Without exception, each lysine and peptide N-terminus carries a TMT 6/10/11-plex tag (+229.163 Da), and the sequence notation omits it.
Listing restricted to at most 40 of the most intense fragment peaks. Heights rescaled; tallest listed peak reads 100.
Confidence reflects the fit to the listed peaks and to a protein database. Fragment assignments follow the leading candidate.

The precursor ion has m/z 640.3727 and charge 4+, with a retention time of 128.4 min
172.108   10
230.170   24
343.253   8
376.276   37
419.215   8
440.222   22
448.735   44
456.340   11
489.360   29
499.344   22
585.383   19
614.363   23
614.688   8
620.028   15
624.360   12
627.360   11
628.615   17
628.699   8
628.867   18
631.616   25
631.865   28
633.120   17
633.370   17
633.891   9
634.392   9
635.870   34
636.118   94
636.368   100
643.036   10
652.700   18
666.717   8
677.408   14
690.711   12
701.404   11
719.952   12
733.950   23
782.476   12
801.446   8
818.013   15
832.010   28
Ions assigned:
tag ion: 230.170
b1: 343.253
y1: 376.276
y6-NH3(2+): 440.222
y6(2+): 448.735
b2: 456.340
y2: 489.360
b10(2+): 633.891
b10(2+)+i: 634.392
parent-H2O(4+): 635.870
parent-NH3(4+): 636.118
parent-NH3(4+)+i: 636.368
b11(2+): 677.408
b12(2+): 733.950
b13(2+): 782.476
b14(2+): 832.010
Best hit: LILSSGVRPNSLPVPGNDLK and an aluminium ion in place of three protons (+23.958 Da), position not fixed by the fragments
Confidence: uncertain

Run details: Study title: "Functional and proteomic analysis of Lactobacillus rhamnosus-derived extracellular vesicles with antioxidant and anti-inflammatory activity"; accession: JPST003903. Taxon: Lacticaseibacillus rhamnosus. Vesicles lysed in 8 M urea, reduced with DTT, alkylated with iodoacetamide, trypsin digested, C18 desalted, TMT 6-plex labelled and pooled; nano-LC on PepMap C18 50 cm, 180 min gradient, Orbitrap Exploris 480. Sample details: strain: BS-Pro-8 (KCTC 15876BP); material: bacterial vesicles (extracellular vesicles and cell-derived vesicles, pooled); method: TMT 6-plex, nano-LC C18, Orbitrap Exploris 480; tmt channels: extracellular vesicles and cell-derived vesicles. The protease used was trypsin. The method of fragmentation was HCD.